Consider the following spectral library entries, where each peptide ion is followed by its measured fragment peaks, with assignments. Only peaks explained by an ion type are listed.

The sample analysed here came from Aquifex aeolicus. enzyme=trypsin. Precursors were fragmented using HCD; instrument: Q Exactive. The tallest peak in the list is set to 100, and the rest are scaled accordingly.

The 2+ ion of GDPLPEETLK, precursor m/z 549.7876
173.056 6 b2
183.149 39 int(PL-CO)
185.091 2 int(DP-CO)
199.106 1 int(PE-CO)
211.144 18 int(PL)
213.087 1 int(DP)
215.139 1 int(TL)
227.102 3 int(PE)
242.113 2 a3
270.108 16 b3
355.198 5 a4
356.145 6 int(PEE)
358.694 9 y6^2
361.244 3 y3
383.191 3 b4
415.239 1 y7^2
457.193 5 int(PEET)
463.761 6 y8^2
490.287 5 y4
570.276 5 int(PEETL)
619.328 2 y5
698.371 4 y6-H2O
716.381 100 y6
829.463 7 y7
926.523 9 y8
Estimated confidence: high, 99%

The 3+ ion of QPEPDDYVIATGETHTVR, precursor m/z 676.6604
175.119 14 y1
185.092 6 int(PD-CO)
201.123 10 int(TV)
209.092 21 b2-NH3
213.086 9 int(PD)
213.160 7 int(VI)
231.097 6 int(ET)
328.114 30 int(PDD)
338.134 9 b3-NH3
375.234 9 y3
400.205 8 y7^2
441.727 9 y8-H2O^2
450.729 25 y8^2
477.247 10 y9-H2O^2
486.246 25 y9^2
491.178 13 int(PDDY)
512.294 8 y4
542.793 21 y10^2
558.608 11 y15^3
592.321 7 y11^2
613.346 21 y5
664.264 8 b6-H2O
665.247 9 b6-NH3
670.654 13 precursor-H2O^3
742.386 11 y6
799.405 54 y7
827.322 17 b7-H2O
845.340 10 b7
900.452 58 y8
926.389 41 b8-H2O
944.405 11 b8
971.503 100 y9
1039.472 13 b9-H2O
1066.564 8 y10-H2O
1084.594 80 y10
1110.502 7 b10-H2O
1111.515 8 b10-NH3
Estimated confidence: high, 99%